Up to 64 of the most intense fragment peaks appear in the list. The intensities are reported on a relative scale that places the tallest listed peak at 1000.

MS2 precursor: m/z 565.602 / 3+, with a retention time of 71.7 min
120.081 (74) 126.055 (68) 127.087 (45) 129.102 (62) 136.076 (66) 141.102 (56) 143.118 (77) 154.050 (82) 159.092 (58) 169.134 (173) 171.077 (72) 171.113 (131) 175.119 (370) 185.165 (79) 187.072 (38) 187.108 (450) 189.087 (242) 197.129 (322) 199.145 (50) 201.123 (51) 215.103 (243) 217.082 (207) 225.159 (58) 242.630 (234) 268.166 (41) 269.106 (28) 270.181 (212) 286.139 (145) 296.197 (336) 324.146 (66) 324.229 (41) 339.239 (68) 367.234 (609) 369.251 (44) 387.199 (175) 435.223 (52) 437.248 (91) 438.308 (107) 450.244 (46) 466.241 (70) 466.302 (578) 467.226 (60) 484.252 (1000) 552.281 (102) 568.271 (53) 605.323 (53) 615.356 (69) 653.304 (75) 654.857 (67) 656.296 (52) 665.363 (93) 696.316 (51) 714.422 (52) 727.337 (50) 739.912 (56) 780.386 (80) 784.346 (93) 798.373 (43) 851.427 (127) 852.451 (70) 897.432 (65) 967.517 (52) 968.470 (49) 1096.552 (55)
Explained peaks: W immonium = 159.092, y1 = 175.119, a2 = 189.087, b2 = 217.082, y4++ = 242.630, y3 = 387.199, y4-H2O = 466.241, y4-NH3 = 467.226, y4 = 484.252, IWHM internal = 568.271, b5 = 653.304, y6 = 656.296, y7 = 727.337, b6 = 784.346, y8 = 798.373, b7 = 897.432, b8 = 968.470
Candidates, best first: {"SEIWHMLAAGDPPDR": "confident, 99%"}
Mods: none
Chemical formula: C74H111N21O23S
Calculated monoisotopic mass: 1693.7882 Da
Matched intensity: 34%
Cleavages seen: 9 of 14

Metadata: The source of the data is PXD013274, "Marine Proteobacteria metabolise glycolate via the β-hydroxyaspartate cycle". Species: Paracoccus denitrificans PD1222. Sample conditions: strain: PD1222; material: cells; time: mid-exponential phase; extract: SDS lysate, tryptic peptides (SP3). Digest: trypsin. Data were collected on Q Exactive.